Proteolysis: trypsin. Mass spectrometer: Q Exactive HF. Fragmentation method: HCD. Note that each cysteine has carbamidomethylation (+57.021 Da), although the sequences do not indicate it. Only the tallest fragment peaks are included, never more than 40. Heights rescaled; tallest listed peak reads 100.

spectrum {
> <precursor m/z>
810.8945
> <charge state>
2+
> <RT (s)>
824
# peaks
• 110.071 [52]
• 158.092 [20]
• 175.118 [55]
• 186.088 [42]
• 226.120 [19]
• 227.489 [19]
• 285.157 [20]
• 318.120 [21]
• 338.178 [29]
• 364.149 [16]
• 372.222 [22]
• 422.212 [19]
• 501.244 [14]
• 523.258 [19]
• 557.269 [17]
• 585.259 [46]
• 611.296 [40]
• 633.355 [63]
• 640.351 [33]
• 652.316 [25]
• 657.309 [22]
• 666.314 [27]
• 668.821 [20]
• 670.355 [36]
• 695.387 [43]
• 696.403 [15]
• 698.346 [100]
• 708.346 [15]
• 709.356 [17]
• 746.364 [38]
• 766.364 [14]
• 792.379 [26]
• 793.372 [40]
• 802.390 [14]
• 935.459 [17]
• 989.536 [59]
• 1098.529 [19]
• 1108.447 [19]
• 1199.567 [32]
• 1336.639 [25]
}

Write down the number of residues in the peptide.
The peptide is 15 residues long.

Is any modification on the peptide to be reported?
No, there is none to report.

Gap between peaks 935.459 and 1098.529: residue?
A residue mass of 163.063, that of tyrosine (Y), matches the observed gap of 163.070.

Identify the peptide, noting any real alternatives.
NAVHTYVQHGSHLSA (99%)

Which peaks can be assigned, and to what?
110.071 H immonium, 158.092 a2, 186.088 b2, 285.157 b3, 338.178 internal VHT, 422.212 b4, 501.244 internal VHTY, 523.258 b5, 657.309 b12-H2O(2+), 666.314 b12(2+), 668.821 y12(2+), 708.346 y7, 709.356 y13-H2O(2+), 766.364 b14(2+), 802.390 parent-NH3(2+), 935.459 y9, 1098.529 y10, 1199.567 y11, 1336.639 y12

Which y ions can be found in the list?
y7, y9, y10, y11 and y12.